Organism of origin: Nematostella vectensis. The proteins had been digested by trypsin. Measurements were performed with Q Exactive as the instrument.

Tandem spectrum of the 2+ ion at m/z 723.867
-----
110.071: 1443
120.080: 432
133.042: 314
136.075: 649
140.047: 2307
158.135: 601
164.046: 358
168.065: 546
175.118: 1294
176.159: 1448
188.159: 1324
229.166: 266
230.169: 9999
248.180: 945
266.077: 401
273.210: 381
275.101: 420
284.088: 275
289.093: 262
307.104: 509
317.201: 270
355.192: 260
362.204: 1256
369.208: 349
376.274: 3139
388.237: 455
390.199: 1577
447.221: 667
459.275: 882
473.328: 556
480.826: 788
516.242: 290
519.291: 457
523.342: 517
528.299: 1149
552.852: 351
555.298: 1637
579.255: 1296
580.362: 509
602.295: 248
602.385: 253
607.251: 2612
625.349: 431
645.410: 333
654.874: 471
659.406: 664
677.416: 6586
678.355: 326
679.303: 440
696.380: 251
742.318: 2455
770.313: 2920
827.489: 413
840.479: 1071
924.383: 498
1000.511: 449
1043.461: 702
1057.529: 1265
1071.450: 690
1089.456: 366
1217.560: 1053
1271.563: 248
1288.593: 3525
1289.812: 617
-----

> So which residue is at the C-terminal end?
Lysine (K)

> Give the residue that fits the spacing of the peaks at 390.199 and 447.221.
Here the gap is 57.022, a match for glycine (G) with its residue mass of 57.021.

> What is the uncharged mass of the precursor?
In daltons, 1445.719, from (m/z − 1.00728) × 2.

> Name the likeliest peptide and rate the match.
[+229.1629]-C[+57.0215]GC[+57.0215]YPGFK[+229.1629], probability 99%

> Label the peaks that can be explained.
230.17 intact tag; 677.42 y4; 376.27 y1; 770.31 b4; 607.25 b3; 742.32 a4; 390.20 b1; 579.26 a3; 1057.53 y7; 362.20 a1; 840.48 y5; 1043.46 a7; 1071.45 b7; 447.22 b2; 659.41 y4-H2O; 136.08 imm(Y); 523.34 y2; 580.36 y3; 924.38 b6; 1000.51 y6; 120.08 imm(F); 133.04 imm(C(cam))

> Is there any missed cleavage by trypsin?
No missed cleavages.

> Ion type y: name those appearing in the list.
y1, y2, y3, y4, y5, y6 and y7.

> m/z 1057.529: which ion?
That peak, m/z 1057.529, is y7: the last 7 residues (GCYPGFK), charge 1+.